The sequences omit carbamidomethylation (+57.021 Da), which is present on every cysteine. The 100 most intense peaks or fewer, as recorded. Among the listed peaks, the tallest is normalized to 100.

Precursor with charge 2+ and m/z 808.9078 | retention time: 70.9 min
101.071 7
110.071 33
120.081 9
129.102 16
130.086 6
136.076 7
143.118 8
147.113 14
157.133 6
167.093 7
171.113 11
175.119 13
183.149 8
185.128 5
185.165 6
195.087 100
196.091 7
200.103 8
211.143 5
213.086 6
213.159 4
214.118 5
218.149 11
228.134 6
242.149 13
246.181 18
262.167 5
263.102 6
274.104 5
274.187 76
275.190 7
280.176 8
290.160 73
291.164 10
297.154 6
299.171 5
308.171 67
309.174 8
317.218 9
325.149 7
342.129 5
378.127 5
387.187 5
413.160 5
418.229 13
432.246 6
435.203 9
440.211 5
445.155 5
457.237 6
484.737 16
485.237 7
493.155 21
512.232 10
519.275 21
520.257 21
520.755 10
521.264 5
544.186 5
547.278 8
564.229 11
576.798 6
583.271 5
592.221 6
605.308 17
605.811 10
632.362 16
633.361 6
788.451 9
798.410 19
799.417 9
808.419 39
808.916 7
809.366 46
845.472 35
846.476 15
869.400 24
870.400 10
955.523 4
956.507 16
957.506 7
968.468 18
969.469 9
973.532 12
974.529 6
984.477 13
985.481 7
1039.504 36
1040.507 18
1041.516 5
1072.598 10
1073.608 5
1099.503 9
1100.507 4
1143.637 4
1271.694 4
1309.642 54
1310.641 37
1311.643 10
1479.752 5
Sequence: HGIPIDADYVFDVR (confidence 0.99)
Modifications: none | Monoisotopic mass: 1615.7995 Da | Precursor mass error: +1.0 ppm | Share of listed intensity explained: 46% | Neutral mass: 1615.801 Da | Residues the ladder does not order: P4-I5, A7-D8, Y9-D12
Ion assignments:
mz,ion
175.12,y1
274.19,y2
798.41,y6
984.48,y8
1099.50,y9
1309.64,y11
1479.75,y13
195.09,b2
308.17,b3
290.16,b3-H2O
167.09,a2
280.18,a3
143.12,internal-GI-CO
171.11,internal-GI
183.15,internal-IP-CO
211.14,internal-IP
263.10,internal-FD
512.23,internal-PIDAD
110.07,imm H
120.08,imm F
136.08,imm Y
196.09,b2 13C
275.19,y2 13C
291.16,b3-H2O 13C
309.17,b3 13C
799.42,y6 13C
985.48,y8 13C
1100.51,y9 13C
1310.64,y11 13C
1311.64,y11 13C2

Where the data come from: Proteolysis: trypsin. Tandem mass spectra were obtained on Q Exactive HF by means of HCD fragmentation.